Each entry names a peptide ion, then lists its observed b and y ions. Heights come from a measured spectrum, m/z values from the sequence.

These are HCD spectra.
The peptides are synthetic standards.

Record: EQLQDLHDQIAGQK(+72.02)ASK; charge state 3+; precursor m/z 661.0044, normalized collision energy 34
[147.1128, 59] <y1>, [234.1448, 31] <y2>, [258.1085, 35] <b2>, [305.1819, 32] <y3>, [371.1925, 15] <b3>
[505.2980, 19] <y4>, [627.8255, 40] <y11^2>, [684.3675, 13] <y12^2>, [690.3781, 77] <y6>, [741.8810, 26] <y13^2>
[761.4152, 100] <y7>, [862.4523, 34] <y15^2>, [874.4993, 60] <y8>, [1117.5848, 45] <y10>

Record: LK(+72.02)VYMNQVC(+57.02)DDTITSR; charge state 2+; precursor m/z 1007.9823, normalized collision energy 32
[175.1190, 11] <y1>, [262.1510, 11] <y2>, [314.2074, 100] <b2>, [363.1987, 18] <y3>, [413.2758, 43] <b3>
[476.2827, 5] <y4>, [533.7453, 2] <y9^2>, [576.3392, 14] <b4>, [577.3304, 20] <y5>, [604.7938, 2] <b9^2>
[654.7961, 1] <y11^2>, [692.3574, 12] <y6>, [707.3796, 7] <b5>, [719.8207, 1] <b11^2>, [807.3843, 12] <y7>
[821.4226, 1] <b6>, [920.9264, 3] <b15^2>, [949.4811, 4] <b7>, [1048.5496, 3] <b8>

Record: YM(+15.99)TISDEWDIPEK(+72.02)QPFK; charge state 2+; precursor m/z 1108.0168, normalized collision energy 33
[147.1128, 10] <y1>, [294.1812, 8] <y2>, [311.1060, 45] <b2>, [391.2340, 42] <y3>, [412.1537, 26] <b3>
[519.2925, 7] <y4>, [525.2377, 2] <b4>, [719.4086, 15] <y5>, [848.4512, 3] <y6>, [945.5040, 100] <y7>
[961.4299, 2] <b15^2>, [1058.5880, 19] <y8>, [1157.4456, 2] <b9>, [1173.6150, 13] <y9>, [1359.6943, 15] <y10>
[1488.7369, 6] <y11>, [1603.7639, 5] <y12>, [1690.7959, 13] <y13>, [1904.9276, 2] <y15>

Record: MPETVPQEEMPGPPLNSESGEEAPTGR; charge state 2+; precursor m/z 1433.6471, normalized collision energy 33
[358.1431, 28] <b3>, [430.2408, 58] <y4>, [459.1908, 25] <b4>, [501.2780, 45] <y5>, [770.8655, 39] <y15^2>
[1119.4912, 25] <y11>, [1540.7238, 32] <y15>, [1694.7980, 100] <y17>

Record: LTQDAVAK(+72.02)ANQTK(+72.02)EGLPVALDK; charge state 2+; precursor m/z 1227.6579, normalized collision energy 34
[147.1128, 12] <y1>, [262.1397, 11] <y2>, [343.1976, 12] <b3>, [375.2238, 20] <y3>, [446.2609, 40] <y4>
[628.3301, 10] <b6>, [642.3821, 100] <y6>, [812.4876, 31] <y8>, [941.5302, 12] <y9>, [1242.6940, 11] <y11>
[1484.7955, 10] <y13>, [1555.8326, 13] <y14>, [1755.9487, 14] <y15>